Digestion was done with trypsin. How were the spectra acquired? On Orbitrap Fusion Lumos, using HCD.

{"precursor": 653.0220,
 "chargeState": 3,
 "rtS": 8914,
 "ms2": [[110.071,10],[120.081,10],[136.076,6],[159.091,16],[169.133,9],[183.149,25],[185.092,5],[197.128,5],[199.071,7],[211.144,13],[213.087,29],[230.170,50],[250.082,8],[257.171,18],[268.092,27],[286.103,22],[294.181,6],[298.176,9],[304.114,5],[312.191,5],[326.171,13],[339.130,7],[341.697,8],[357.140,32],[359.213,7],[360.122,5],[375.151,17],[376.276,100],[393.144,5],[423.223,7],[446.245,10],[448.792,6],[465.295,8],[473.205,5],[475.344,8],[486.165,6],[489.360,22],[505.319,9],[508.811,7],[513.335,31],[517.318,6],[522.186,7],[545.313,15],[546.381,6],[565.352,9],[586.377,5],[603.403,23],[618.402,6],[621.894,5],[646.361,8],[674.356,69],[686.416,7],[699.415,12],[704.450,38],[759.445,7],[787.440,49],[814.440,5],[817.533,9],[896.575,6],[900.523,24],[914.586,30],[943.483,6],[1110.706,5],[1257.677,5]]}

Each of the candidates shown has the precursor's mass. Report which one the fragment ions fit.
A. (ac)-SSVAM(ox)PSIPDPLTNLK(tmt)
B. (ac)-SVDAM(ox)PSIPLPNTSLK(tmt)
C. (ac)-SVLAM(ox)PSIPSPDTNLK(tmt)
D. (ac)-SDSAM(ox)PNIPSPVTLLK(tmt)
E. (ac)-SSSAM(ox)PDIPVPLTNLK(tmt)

(ac)-SSSAM(ox)PDIPVPLTNLK(tmt), listed as E. Compare the matched b and y ions: 6 for A, 2 for B, 4 for C, 3 for D and 10 for E.

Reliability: 99%
Interpreted peaks: y1 = 376.276; y2 = 489.360; y3 = 603.403; y4 = 704.450; y5 = 817.533; y6 = 914.586; y8 = 1110.706; b3 = 304.114; b4 = 375.151; b5 = 522.186; y3-NH3 = 586.377; y6-H2O = 896.575; y6-H2O++ = 448.792; b2-H2O = 199.071; b3-H2O = 286.103; b4-H2O = 357.140; int(PVP) = 294.181; int(PLT) = 312.191; int(PDI) = 326.171; int(M(ox)PD) = 360.122; int(SSAM(ox)) = 393.144; int(PDIP) = 423.223; int(M(ox)PDI) = 473.205; tag ion = 230.170
Likely also present: (tmt)-ESVELLLEDWHK(tmt), charge 3, m/z 652.70; its peaks: b2 = 446.245; y2 = 513.335; b3 = 545.313; b4 = 674.356; y3 = 699.415; b5 = 787.440; y4 = 814.440; b6 = 900.523; y5 = 943.483; b9 = 1257.677